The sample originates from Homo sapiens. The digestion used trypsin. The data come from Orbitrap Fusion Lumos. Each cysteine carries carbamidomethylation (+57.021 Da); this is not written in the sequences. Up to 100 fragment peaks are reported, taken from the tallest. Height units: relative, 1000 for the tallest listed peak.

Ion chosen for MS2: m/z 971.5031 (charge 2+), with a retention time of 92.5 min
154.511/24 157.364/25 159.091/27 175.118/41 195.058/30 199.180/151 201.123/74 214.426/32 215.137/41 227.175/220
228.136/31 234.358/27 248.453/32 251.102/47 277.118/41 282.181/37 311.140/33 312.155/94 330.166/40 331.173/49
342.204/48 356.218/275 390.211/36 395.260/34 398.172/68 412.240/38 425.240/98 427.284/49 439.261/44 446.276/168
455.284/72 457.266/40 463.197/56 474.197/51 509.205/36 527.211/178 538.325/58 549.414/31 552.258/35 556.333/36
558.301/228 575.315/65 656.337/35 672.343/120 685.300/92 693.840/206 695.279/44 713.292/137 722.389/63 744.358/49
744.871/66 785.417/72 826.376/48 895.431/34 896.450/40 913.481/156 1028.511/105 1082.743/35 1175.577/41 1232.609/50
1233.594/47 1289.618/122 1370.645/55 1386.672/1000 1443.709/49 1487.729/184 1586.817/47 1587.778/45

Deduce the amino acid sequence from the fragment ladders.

Neutral mass 1940.992 Da (precursor m/z 971.5031, 2+).

y series, C-terminal end first, starting from the mass of water plus a proton (19.018):
y1 175.118: +156.100 = R
y3 390.211: +215.093 = a gap that may be N + T, or Q + S (this step gives no order)
y5 558.301: +168.090 = a gap that may be A + P (this step gives no order)
y6 672.343: +114.042 = N
y7 785.417: +113.074 = L/I
y8 913.481: +128.064 = Q
y9 1028.511: +115.030 = D
y10 1175.577: +147.066 = F
y11 1232.609: +57.032 = G
y12 1289.618: +57.009 = G
y13 1386.672: +97.054 = P
y14 1487.729: +101.057 = T
Delta mass, final y ion to intact peptide (MH+): 454.27 = a gap of unknown composition

b ladder (N-terminus first), start = proton (1.007):
b2 227.175: +226.168 = tentatively L/I + L/I
b3 356.218: +129.043 = E
b4 455.284: +99.066 = V
b5 556.333: +101.049 = T

So far the sequence reads [gap 226.168]EVTPGGFDQLN[gap 168.090][gap 215.093]R, with masses in place of the unread parts. Each L may be isoleucine.

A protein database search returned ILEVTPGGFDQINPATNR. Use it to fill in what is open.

The gap of 226.168 is IL, calculated 226.168.
The gap of 168.090 is PA, calculated 168.090.
The gap of 215.093 is TN, calculated 215.091.
The peptide's calculated mass is 1940.996 Da.

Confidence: very high, 99%
Assigned peaks:
175.118,y1
390.211,y3
558.301,y5
672.343,y6
785.417,y7
913.481,y8
1028.511,y9
1175.577,y10
1232.609,y11
1289.618,y12
1386.672,y13
693.840,y13++
1487.729,y14
744.358,y14++
227.175,b2
356.218,b3
455.284,b4
556.333,b5
896.450,y8-NH3
538.325,b5-H2O
199.180,a2
201.123,VT internal
228.136,IN internal
312.155,EVT-H2O internal
330.166,EVT internal
342.204,LEV internal
474.197,PGGFD internal